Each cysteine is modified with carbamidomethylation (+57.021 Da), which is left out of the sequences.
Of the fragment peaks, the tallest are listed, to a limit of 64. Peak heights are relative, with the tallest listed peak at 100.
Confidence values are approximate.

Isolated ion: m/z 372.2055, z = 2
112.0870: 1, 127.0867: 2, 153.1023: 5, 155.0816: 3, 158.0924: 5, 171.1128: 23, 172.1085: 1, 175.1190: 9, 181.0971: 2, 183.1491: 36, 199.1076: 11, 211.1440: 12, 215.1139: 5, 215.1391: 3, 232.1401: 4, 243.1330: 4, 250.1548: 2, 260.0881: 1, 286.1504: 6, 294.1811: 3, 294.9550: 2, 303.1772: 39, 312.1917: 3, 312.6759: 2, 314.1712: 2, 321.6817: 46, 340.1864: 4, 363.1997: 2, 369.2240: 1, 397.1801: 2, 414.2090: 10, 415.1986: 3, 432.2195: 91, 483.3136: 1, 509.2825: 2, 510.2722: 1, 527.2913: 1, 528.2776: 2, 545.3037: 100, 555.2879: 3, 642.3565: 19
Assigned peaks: y5 545.3037; y4 432.2195; y6(2+) 321.6817; y3 303.1772; PL-CO internal 183.1491; a2 171.1128; y6 642.3565; PL internal 211.1440; b2 199.1076; y4-H2O 414.2090; y1 175.1190; y3-NH3 286.1504; y1-NH3 158.0924; y2-NH3 215.1139; y2 232.1401; PLE internal 340.1864; LE internal 243.1330; LE-CO internal 215.1391; b3-H2O 294.1811; b3 312.1917; y5-NH3 528.2776; b2-H2O 181.0971; precursor-H2O(2+) 363.1997; LEA internal 314.1712; y6-H2O(2+) 312.6759; immonium R-NH3 112.0870; y5-H2O 527.2913
Possible peptides: {"TPLEAGR": "high, 99%"}
Chemical formula: C31H54N10O11
Mass error: -1.2 ppm
Intensity explained: 94%
Bond coverage: 6 of 6
Observed mass: 742.396 Da
Residues the ladder does not order: none

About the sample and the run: Conditions of this sample: run type: standard. Fragmentation was done with HCD. Origin: chemical peptide synthesis.